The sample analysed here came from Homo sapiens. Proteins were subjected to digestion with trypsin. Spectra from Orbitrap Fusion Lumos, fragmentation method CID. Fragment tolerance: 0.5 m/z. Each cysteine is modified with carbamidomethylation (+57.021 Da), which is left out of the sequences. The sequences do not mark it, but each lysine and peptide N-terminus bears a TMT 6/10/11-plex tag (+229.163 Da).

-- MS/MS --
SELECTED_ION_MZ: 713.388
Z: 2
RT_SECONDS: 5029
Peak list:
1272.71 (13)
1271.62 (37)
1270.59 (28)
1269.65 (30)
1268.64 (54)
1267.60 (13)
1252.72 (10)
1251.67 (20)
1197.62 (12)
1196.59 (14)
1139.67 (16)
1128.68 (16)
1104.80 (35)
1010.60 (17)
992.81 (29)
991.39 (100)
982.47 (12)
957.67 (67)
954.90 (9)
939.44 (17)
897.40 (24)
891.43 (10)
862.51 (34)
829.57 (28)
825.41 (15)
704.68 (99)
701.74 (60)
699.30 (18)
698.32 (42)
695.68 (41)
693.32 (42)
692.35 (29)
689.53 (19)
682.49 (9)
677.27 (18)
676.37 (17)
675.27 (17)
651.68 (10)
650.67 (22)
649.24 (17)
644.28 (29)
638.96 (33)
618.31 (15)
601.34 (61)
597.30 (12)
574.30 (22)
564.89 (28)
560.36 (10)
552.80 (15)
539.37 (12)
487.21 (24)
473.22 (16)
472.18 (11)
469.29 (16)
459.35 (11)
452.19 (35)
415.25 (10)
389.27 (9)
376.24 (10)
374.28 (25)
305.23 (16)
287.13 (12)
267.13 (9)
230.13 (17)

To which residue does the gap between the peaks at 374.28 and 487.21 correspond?
The distance between the peaks is 112.93, which fits the residue mass of leucine or isoleucine (L/I), 113.08.

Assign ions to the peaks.
b1 287.13 | y2-NH3 305.23 | b2 374.28 | a3 459.35 | y3 or b3-H2O 469.29 | b3 487.21 | y4 597.30 | b4 601.34 | precursor-H2O²⁺ 704.68 | y6 825.41 | b6 829.57 | y7 939.44 | b7 957.67 | b8 1104.80 | y9 1139.67 | b9 1251.67 | b9 13C 1252.72

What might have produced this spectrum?
GSLNDLQFFR
Probability: 0.99

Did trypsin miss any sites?
No, none.

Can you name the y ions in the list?
y4, y6, y7 and y9.

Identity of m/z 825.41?
m/z 825.41 is y6: the last 6 residues (DLQFFR), charge 1+.

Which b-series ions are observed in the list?
b1, b2, b3, b4, b6, b7, b8 and b9.